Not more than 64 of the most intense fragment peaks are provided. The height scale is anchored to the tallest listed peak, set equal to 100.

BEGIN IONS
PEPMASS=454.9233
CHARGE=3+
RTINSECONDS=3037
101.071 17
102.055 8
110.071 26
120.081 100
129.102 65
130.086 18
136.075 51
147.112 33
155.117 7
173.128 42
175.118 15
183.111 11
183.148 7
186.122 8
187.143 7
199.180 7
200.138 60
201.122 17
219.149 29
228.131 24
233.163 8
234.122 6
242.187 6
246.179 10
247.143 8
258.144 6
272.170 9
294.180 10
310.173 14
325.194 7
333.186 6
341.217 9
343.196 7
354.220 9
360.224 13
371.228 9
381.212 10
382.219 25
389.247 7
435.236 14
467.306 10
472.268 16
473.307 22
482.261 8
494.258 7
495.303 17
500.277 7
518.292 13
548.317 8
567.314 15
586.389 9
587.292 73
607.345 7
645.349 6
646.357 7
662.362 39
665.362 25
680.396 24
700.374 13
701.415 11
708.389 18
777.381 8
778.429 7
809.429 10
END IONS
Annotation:
immonium Q	101.07
immonium E	102.06
y1-H2O	129.10
y1-NH3	130.09
immonium Y	136.08
y1	147.11
b2	242.19
y2	246.18
internal LLN	341.22
y3-NH3	343.20
y3	360.22
b3	371.23
y4	473.31
y5	586.39
b5	662.36
y6	701.42
b6	777.38
Ranking:
1. LKEYQDLLNVK 99%
Modified residues: none | Chemical formula: C62H103N15O19 | Share of listed intensity explained: 30% | Bonds covered: 8 of 10 | Source protein: Neurofilament light polypeptide (NEFL, P07196) | Species: Homo sapiens | Observed mass: 1361.748 Da | Termini: one end was not made by the enzyme

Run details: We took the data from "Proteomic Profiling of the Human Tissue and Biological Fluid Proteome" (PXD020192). The specimen is from Homo sapiens. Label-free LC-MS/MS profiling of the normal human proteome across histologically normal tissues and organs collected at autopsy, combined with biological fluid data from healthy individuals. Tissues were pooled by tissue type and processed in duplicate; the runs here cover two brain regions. Sample conditions: material: medulla oblongata; clinical group: normal. Proteolysis was carried out with trypsin. The instrument was Q Exactive HF, and the fragmentation method was HCD.